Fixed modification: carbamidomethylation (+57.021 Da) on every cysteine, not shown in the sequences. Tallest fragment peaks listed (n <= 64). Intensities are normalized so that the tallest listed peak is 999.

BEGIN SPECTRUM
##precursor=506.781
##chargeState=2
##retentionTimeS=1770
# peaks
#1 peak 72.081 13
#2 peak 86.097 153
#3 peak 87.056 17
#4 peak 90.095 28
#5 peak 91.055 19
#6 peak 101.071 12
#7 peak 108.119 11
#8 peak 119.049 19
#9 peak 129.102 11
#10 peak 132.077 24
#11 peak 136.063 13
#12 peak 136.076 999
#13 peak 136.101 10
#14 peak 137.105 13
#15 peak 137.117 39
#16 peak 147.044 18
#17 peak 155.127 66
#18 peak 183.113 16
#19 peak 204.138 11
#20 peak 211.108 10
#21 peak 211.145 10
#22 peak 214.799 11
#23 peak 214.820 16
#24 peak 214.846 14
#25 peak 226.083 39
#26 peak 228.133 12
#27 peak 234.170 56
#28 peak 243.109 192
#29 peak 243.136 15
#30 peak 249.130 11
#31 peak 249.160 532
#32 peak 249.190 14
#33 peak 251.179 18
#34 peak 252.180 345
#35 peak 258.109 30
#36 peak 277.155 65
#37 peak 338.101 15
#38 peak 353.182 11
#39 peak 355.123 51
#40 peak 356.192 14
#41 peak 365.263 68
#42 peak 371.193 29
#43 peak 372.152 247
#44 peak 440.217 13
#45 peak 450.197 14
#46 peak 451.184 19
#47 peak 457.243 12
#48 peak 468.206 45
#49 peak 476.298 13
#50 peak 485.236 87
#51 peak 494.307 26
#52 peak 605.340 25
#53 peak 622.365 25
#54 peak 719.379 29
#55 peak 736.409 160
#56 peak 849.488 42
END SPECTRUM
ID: YLNQELPK[Label:13C(6)15N(2)]
ID confidence: secure, 99%
PTMs: a heavy SILAC label on K8
Formula: C40[13C]6H73N9[15N]2O14
Share of listed intensity explained: 87%
Cleavages seen: 7 of 7
Species: Mus musculus
Peak labels: imm(L/I) (86.097) | imm(N) (87.056) | imm(Q) (101.071) | imm(Y) (136.076) | y1-H2O (137.117) | y1 (155.127) | int. LP (211.145) | int. LN (228.133) | y2-H2O (234.170) | int. NQ (243.109) | int. EL (243.136) | a2 (249.160) | y2 (252.180) | int. QE (258.109) | b2 (277.155) | int. QEL-H2O (353.182) | int. LNQ (356.192) | y3 (365.263) | int. QEL (371.193) | int. NQE (372.152) | y4-H2O (476.298) | int. LNQE (485.236) | y4 (494.307) | y5-NH3 (605.340) | y5 (622.365) | y6-NH3 (719.379) | y6 (736.409) | y7 (849.488)

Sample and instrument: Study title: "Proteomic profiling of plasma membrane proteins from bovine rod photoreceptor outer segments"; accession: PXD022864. Organisms in this study: Bos taurus and Mus musculus. The sample: material: retina serial section; section number: 6. For digestion, trypsin was used. Mass spectrometer Q Exactive HF, fragmentation HCD.